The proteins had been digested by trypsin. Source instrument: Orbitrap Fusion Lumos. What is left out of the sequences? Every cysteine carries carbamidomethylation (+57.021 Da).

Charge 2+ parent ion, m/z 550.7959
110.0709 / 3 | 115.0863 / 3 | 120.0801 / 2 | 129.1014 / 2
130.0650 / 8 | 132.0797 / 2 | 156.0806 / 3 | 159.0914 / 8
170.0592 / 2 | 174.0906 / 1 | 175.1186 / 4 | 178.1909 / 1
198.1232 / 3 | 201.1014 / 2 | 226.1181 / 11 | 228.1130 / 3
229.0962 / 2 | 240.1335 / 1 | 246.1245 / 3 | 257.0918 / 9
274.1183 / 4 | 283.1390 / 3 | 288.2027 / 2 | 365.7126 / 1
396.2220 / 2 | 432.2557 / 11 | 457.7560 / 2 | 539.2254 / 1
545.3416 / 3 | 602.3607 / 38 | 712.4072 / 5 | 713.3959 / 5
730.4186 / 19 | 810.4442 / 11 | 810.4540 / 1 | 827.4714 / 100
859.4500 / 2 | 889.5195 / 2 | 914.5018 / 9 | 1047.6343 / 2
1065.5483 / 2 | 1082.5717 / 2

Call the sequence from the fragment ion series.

Precursor at m/z 550.7959 and 2+, hence neutral mass 1099.577 Da.

y ladder (C-terminus first), start = water + proton (19.018):
y1 175.1186: +156.1008 = R
y2 288.2027: +113.0841 = L/I
y4 432.2557: +144.0530 = possibly G + S
y5 545.3416: +113.0859 = L/I
y6 602.3607: +57.0191 = G
y7 730.4186: +128.0579 = Q
y8 827.4714: +97.0528 = P
y9 914.5018: +87.0304 = S
Mass difference, last y ion to MH+: 186.08 = W

These steps get as far as WSPQGL<144.0530>LR, leaving the gaps open. Each L may be isoleucine.

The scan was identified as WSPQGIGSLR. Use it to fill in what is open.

144.0530 Da is GS, whose residues add up to 144.053.
Calculated mass 1099.577 Da; observed 1099.577 Da.

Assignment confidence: confident, 99%
Annotation: 159.09 = W immonium; 175.12 = y1; 198.12 = int PQ-CO; 226.12 = int PQ; 246.12 = a2; 274.12 = b2; 283.14 = int PQG; 288.20 = y2; 365.71 = y7^2; 396.22 = int PQGI; 432.26 = y4; 457.76 = y9^2; 539.23 = b5-NH3; 545.34 = y5; 602.36 = y6; 712.41 = y7-H2O; 713.40 = y7-NH3; 730.42 = y7; 810.44 = y8-NH3; 827.47 = y8; 914.50 = y9